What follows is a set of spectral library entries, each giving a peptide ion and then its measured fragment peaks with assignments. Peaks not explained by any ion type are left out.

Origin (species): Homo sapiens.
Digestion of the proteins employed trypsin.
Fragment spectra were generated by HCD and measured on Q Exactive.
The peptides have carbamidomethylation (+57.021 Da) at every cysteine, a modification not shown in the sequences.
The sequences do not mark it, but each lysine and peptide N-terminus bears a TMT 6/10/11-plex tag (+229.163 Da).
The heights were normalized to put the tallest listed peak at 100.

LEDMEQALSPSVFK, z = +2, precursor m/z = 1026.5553
101.072 2 immonium Q
120.081 15 immonium F
230.171 100 intact tag
315.260 11 a1
343.255 17 b1
376.277 49 y1
444.302 8 a2
472.295 14 b2
523.346 29 y2
587.325 53 b3
622.415 11 y3
709.445 5 y4
718.363 15 b4
806.498 59 y5
819.416 9 a5
847.406 27 b5
893.532 30 y6
947.470 7 a6
975.469 34 b6
1006.618 12 y7
1018.043 10 precursor-NH3^2
1018.544 17 precursor-NH3^2 13C
1046.505 37 b7
1077.660 10 y8
1131.588 3 a8
1159.589 23 b8
1205.706 2 y9
1228.611 6 b9-H2O
1246.622 18 b9
1465.784 7 y11
1709.858 2 y13
P(correct): 0.90